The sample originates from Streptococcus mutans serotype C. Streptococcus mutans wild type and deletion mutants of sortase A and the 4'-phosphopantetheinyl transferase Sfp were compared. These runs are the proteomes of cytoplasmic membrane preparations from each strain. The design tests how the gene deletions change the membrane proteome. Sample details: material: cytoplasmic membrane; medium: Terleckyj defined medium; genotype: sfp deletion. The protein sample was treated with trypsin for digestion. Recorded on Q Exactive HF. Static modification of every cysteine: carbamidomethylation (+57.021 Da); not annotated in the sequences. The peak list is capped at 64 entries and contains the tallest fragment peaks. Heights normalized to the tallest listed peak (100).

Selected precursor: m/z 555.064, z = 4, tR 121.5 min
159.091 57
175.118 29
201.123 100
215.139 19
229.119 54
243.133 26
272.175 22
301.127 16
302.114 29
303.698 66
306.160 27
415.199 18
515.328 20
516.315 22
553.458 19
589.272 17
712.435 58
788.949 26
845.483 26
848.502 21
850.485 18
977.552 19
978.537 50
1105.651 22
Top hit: IWDILEEVIKEHPVLLN[Deamidated]R
Estimated probability: 0.85
Also possible: nothing close
Modifications: deamidation on N17
Molecular formula: C103H165N25O29
Theoretical neutral mass: 2216.2205 Da
Share of listed intensity explained: 36%
Bond coverage: 6 of 17
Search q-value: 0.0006
Taxon: Streptococcus mutans
Precursor neutral mass: 2216.227 Da
What each peak is:
| m/z | ion |
|---|---|
| 712.435 | y(6) |
| 159.091 | immonium W |
| 978.537 | y(8) |
| 175.118 | y(1) |
| 845.483 | y(14)^2 |
| 516.315 | y(4) |
| 272.175 | a(2) |
| 415.199 | b(3) |